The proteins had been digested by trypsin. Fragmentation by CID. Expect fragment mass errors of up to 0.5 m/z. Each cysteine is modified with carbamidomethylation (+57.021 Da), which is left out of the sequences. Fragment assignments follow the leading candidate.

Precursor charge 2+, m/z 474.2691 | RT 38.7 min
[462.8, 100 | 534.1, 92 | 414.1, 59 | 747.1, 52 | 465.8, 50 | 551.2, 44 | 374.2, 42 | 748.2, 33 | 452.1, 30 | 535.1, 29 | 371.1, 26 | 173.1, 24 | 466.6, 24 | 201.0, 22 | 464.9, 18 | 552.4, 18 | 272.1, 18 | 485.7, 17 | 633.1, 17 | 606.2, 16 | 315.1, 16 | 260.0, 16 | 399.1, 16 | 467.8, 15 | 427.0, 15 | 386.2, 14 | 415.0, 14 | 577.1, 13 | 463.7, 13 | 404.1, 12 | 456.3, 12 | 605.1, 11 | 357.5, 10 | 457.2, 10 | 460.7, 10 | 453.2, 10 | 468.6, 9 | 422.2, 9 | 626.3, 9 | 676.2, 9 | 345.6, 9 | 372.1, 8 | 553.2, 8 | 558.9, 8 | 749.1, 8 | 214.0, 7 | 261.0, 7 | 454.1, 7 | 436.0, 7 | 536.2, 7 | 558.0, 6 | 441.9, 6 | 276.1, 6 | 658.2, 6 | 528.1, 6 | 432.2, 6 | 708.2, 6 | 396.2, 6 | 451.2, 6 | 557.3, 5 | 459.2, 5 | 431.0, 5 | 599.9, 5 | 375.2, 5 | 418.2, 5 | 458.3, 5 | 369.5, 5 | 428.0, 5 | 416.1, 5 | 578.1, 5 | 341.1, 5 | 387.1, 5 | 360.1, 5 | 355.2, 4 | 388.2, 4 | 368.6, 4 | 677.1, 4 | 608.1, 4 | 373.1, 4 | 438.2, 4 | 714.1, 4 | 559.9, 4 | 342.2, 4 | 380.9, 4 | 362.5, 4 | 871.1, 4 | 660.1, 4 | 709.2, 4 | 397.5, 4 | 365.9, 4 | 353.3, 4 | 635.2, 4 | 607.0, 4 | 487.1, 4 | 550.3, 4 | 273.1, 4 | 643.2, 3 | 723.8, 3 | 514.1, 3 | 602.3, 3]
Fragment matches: {"a2": 173.1, "b2": 201.0, "y2": 272.1, "b3": 315.1, "y3": 371.1, "y3 13C": 372.1, "y6²⁺": 374.2, "b4-H2O": 396.2, "b4": 414.1, "b4 13C": 415.0, "y4": 534.1, "y4 13C": 535.1, "b5": 577.1, "b5 13C": 578.1, "y5": 633.1, "b6-H2O": 658.2, "b6": 676.2, "b6 13C": 677.1, "y6": 747.1}
ID: SINVYVPR, probability 0.99
Molecular formula: C43H70N12O12
Calculated monoisotopic mass: 946.5236 Da
Measured neutral mass: 946.524 Da